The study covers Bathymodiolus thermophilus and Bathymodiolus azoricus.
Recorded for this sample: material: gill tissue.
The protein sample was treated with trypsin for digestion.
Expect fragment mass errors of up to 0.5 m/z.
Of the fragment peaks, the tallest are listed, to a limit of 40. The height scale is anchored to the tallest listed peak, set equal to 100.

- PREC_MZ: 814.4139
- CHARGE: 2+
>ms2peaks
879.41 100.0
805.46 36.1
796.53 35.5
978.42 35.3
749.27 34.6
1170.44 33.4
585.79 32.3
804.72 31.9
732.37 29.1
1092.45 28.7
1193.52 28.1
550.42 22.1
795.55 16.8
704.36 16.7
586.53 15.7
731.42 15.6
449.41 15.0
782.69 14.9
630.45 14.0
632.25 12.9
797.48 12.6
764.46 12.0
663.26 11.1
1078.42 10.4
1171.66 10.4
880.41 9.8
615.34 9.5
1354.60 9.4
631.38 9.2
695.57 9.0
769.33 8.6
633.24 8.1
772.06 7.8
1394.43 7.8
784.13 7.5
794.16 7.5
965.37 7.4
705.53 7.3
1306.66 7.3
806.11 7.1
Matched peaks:
663.26 y6
764.46 y7
879.41 y8
978.42 y9
1092.45 y10
1193.52 y11
1306.66 y12
704.36 y13²⁺
749.27 b7
965.37 b9
1078.42 b10
1394.43 b13
632.25 b6-H2O
732.37 b7-NH3
805.46 p-H2O²⁺
806.11 p-NH3²⁺
880.41 y8 M+1
Assignment: GYTITNVN[Deamidated]TITNTSK 99%
Precursor error: +1.9 ppm
Explained intensity: 53%
Cleavages seen: 10 of 14
Residues whose order the peaks leave open: G1-Y2, T11-T13, S14-K15